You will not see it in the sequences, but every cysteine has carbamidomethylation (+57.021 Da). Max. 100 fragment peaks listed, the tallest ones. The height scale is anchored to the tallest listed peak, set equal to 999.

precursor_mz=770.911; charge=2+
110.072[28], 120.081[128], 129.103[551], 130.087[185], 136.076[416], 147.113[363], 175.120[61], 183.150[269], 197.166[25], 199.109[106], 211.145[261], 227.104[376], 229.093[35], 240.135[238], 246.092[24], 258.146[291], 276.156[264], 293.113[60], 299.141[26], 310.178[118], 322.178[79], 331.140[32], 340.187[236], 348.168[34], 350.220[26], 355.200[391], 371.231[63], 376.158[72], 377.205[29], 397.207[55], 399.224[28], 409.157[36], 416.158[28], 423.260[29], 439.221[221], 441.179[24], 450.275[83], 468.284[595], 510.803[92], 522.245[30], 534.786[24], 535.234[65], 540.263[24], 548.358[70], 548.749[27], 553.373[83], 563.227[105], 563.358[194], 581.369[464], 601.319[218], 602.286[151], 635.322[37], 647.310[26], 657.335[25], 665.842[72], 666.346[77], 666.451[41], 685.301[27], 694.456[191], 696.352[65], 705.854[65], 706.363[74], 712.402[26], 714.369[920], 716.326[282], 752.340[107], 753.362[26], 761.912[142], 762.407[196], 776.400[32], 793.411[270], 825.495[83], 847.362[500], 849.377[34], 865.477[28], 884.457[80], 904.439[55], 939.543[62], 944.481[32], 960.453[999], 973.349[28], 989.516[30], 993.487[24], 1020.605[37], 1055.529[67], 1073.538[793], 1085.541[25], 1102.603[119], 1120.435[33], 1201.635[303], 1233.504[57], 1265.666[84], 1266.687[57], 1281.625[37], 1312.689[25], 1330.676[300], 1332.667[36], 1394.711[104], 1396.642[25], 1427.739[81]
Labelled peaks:
mz,ion
147.113,y1 +K
276.156,y2 +E
439.221,y3 +Y
602.286,y4 +Y
716.326,y5 +N
847.362,y6 +M
960.453,y7 +I
1073.538,y8 +I
1201.635,y9 +K
601.319,y9^2
1330.676,y10 +E
665.842,y10^2
1427.739,y11 +P
714.369,y11^2
211.145,b2 +LP
340.187,b3 +E
468.284,b4 +K
581.369,b5 +I
694.456,b6 +I
825.495,b7 +M
939.543,b8 +N
1102.603,b9 +Y
1265.666,b10 +Y
1394.711,b11 +E
129.103,y1-18
130.087,y1-17
258.146,y2-18
1055.529,y8-18
657.335,y10-17^2
705.854,y11-17^2
322.178,b3-18
450.275,b4-18
563.358,b5-18
183.150,a2
553.373,a5
761.912,precursor-18^2
199.109,int PE-28
227.104,int PE
246.092,int MN
293.113,int YE
355.200,int PEK
371.231,int EKI
409.157,int MNY
441.179,int NYY
136.076,imm. Y
666.346,y10^2+i
762.407,precursor-18^2+i
Peptide candidates:
#1 LPEKIIMNYYEK [99%]
Monoisotopic mass: 1539.8007 Da; Share of listed intensity explained: 80%; Protein match: Probable methyltransferase-like protein 25 (METTL25, Q8N6Q8); Species: Homo sapiens; Neutral mass: 1539.807 Da

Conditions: Source organism: Homo sapiens. The peptides come from proteins digested with trypsin. Fragmentation | HCD.